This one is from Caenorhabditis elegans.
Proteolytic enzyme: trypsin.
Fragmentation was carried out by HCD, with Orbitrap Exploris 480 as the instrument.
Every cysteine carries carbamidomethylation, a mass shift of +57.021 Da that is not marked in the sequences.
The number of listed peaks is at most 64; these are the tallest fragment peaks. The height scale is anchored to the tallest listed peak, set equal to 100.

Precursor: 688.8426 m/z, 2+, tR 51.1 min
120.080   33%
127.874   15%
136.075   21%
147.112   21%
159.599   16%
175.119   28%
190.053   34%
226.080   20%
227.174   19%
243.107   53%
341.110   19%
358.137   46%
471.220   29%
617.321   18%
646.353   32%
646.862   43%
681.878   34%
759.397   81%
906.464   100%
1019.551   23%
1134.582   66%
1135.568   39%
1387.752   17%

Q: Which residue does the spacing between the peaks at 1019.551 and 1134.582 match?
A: The gap comes to 115.031. The residue that fits is aspartate (D), residue mass 115.027.

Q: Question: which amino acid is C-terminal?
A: R = arginine.

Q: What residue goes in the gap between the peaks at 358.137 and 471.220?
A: The distance between the peaks is 113.083, which fits the residue mass of leucine or isoleucine (L/I), 113.084.

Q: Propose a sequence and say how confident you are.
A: NQDLFAALEEAR
Certainty: 0.99

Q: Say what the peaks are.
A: 120.080 -> imm(F), 175.119 -> y1, 226.080 -> b2-NH3, 243.107 -> b2, 341.110 -> b3-NH3, 358.137 -> b3, 471.220 -> b4, 617.321 -> y5, 759.397 -> y7, 906.464 -> y8, 1019.551 -> y9, 1134.582 -> y10